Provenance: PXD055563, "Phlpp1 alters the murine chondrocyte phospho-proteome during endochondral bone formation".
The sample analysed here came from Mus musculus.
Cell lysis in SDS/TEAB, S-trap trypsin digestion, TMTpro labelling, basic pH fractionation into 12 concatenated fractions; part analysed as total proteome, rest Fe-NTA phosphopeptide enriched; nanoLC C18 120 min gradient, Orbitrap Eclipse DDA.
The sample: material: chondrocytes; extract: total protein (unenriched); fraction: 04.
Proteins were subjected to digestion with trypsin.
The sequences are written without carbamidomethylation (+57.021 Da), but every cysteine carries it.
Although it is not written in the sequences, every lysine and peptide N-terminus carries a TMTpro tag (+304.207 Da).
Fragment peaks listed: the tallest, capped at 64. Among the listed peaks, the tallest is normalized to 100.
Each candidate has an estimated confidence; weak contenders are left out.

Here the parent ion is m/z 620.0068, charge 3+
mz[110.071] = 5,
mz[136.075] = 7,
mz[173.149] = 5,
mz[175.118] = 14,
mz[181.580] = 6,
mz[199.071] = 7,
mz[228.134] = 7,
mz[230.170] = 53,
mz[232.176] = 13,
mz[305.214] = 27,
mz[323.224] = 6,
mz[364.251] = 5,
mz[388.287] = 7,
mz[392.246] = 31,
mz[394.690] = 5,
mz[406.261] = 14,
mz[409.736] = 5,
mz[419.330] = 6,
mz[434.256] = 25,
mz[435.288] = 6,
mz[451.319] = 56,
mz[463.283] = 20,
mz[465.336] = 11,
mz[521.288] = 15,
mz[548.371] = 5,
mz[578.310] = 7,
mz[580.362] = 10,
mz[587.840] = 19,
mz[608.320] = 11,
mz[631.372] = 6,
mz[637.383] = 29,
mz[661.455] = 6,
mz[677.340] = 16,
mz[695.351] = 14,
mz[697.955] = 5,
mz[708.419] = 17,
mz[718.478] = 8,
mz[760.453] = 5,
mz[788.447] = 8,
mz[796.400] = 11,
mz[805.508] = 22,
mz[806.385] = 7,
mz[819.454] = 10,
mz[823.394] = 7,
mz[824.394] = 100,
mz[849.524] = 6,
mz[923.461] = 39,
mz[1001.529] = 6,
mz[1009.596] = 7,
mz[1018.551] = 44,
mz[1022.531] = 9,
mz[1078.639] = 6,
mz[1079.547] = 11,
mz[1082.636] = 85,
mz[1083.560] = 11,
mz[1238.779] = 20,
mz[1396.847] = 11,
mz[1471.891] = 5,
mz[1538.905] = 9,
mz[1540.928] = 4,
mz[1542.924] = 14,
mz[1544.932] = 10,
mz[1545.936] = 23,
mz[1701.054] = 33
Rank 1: TDSSEVVQAGEK
How sure: 99%
Modifications: only the fixed ones; Elemental formula: C66[13C]14H134N16[15N]4O29; Share of listed intensity explained: 38%; Protein: E3 ubiquitin-protein ligase UHRF1 (Uhrf1, Q8VDF2); Protein positions: 370-381; Species: Mus musculus; Neutral mass: 1856.999 Da
Peak labels:
* 451.319 = y1
* 580.362 = y2
* 637.383 = y3
* 708.419 = y4
* 406.261 = b1
* 521.288 = b2
* 608.320 = b3
* 695.351 = b4
* 824.394 = b5
* 923.461 = b6
* 1022.531 = b7
* 819.454 = y5-NH3
* 409.736 = y5-H2O(2+)
* 677.340 = b4-H2O
* 806.385 = b5-H2O
* 796.400 = a5
* 305.214 = whole tag